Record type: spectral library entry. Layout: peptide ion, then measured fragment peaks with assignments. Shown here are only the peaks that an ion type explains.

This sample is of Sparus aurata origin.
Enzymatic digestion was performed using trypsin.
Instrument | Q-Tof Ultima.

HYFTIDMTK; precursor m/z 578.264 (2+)
230.151,14 <y2-H2O+>
248.166,34 <y2+>
273.140,92 <a2+>
301.136,100 <b2+>
361.194,8 <y3-H2O+>
379.208,35 <y3+>
394.183,24 <internal YFT-H2O>
412.197,22 <internal YFT>
430.196,62 <b3-H2O+>
448.208,14 <b3+>
494.235,27 <y4+>
531.248,28 <b4-H2O+>
549.260,19 <b4+>
607.321,11 <y5+>
644.342,10 <b5-H2O+>
708.372,12 <y6+>
759.357,10 <b6-H2O+>
777.375,29 <b6+>
855.452,14 <y7+>
Posterior probability: 99%